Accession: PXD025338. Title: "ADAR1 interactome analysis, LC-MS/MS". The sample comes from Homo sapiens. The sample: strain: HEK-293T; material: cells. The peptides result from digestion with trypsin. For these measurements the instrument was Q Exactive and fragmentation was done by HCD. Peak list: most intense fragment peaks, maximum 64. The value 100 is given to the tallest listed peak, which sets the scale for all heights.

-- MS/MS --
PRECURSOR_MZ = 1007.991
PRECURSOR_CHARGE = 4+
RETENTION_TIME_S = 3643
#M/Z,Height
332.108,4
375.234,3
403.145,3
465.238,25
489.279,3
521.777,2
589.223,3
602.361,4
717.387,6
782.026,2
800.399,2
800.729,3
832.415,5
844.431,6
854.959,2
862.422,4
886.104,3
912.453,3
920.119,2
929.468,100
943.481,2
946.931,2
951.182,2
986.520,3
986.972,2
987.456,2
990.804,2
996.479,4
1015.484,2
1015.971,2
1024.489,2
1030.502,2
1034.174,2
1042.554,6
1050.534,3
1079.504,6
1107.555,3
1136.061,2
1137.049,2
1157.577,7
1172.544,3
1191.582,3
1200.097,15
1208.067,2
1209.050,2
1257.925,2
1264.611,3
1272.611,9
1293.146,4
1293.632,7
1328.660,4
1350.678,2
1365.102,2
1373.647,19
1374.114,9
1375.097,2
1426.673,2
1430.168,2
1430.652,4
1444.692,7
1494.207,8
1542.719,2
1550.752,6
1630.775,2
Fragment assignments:
int(TDD)	332.11
y3	375.23
int(ATDD)	403.15
y8^2	465.24
y4	489.28
y9^2	521.78
y5	602.36
y6	717.39
b22^3	800.40
b22^3 M+1	800.73
y7	832.42
b16^2	854.96
b23^3	862.42
b24^3	886.10
y8-17	912.45
y8	929.47
b27^3	996.48
b28^3	1034.17
y9	1042.55
b19^2	1050.53
b20^2	1107.56
b21^2	1136.06
y10	1157.58
b22-17^2	1191.58
b22^2	1200.10
y11	1272.61
b23^2	1293.15
b24^2	1328.66
y12	1373.65
y13-18	1426.67
y13	1444.69
b27^2	1494.21
b28^2	1550.75
y14	1630.78
Interpretation: LKPPVHYNGPSKAGYVDFENGQWATDDIPDDLNSIR
How sure: 90%
Chemical formula: C180H266N48O58
Explained intensity: 77%
Bond coverage: 16 of 35
From protein: Double-stranded RNA-specific adenosine deaminase (ADAR, P55265)
Location: 432-467
Observed mass: 4027.935 Da
Residues whose order the peaks leave open: L1-V16, D17-E19, S34-R36